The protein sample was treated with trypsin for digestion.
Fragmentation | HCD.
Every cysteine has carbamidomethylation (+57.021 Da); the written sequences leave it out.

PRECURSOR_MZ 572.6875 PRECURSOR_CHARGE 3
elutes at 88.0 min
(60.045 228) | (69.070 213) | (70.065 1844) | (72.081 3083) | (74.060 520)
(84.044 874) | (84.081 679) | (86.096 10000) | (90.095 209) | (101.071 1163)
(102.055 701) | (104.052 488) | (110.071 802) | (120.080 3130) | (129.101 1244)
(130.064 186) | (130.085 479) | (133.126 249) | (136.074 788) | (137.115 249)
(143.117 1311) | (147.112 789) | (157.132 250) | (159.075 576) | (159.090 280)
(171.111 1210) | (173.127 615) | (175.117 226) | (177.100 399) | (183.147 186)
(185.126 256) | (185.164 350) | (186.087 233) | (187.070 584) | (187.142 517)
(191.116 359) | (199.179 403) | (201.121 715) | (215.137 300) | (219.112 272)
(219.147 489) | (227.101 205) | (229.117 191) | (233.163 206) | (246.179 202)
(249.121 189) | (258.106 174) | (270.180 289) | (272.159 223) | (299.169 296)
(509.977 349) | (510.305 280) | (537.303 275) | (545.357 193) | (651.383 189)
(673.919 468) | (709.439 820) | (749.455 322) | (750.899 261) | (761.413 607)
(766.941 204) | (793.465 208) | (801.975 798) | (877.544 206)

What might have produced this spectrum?
LGQASLGVIKVISGFVK
Confidence in the match: near certain

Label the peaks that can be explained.
L/I immonium (86.10) | F immonium (120.08) | V immonium (72.08) | a2 (143.12) | y1-H2O (129.10) | b2 (171.11) | Q immonium (101.07) | Q-NH3 immonium (84.04) | y14++ (709.44) | y16++ (801.98) | y1 (147.11) | int. SL (201.12) | K-NH3 immonium (84.08) | int. SL-CO (173.13) | int. AS (159.08) | y1++ (74.06) | y1-NH3 (130.09) | y13++ (673.92) | y7 (749.46) | b3 (299.17) | int. LGV (270.18) | y5 (537.30) | int. GQ (186.09) | S immonium (60.05) | int. ASL (272.16) | y16-NH3++ (793.47) | y8 (877.54) | y2 (246.18) | y10++ (545.36)

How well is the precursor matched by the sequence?
Error in ppm: +3.6 (calculated m/z 572.6855).

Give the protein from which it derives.
Nucleolar complex protein 3 homolog (NOC3L, Q8WTT2), residues 394 to 410.

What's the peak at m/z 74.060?
It is y1++ at m/z 74.060: the last residue (K), charge 2+.